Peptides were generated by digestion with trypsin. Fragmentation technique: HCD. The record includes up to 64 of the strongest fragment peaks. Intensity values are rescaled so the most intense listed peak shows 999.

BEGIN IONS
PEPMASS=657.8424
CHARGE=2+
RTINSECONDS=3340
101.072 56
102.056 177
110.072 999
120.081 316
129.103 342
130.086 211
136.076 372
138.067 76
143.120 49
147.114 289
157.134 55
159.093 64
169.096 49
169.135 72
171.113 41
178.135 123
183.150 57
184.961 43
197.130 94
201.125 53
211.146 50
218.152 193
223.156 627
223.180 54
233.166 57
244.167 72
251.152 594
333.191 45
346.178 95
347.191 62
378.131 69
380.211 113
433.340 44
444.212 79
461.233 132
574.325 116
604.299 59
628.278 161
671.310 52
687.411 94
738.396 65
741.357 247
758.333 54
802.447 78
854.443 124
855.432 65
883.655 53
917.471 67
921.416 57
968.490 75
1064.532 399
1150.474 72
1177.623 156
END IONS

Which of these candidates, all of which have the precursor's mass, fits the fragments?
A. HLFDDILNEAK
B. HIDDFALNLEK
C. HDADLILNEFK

A, peptide HLFDDILNEAK. Ion matches (b and y): 14 for A, 6 for B and 2 for C.

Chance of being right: 99%
What each peak is: 110.072: Imm-H | 223.156: a2 | 251.152: b2 | 1064.532: y9 | 129.103: y1-H2O | 120.081: Imm-F | 147.114: y1 | 741.357: b6 | 130.086: y1-NH3 | 218.152: y2 | 102.056: Imm-E | 628.278: b5 | 1177.623: y10 | 461.233: y4 | 854.443: b7 | 574.325: y5 | 380.211: b3-H2O | 687.411: y6 | 444.212: y4-NH3 | 802.447: y7 | 968.490: b8 | 378.131: internal-FDD | 917.471: y8 | 347.191: y3 | 201.125: y2-NH3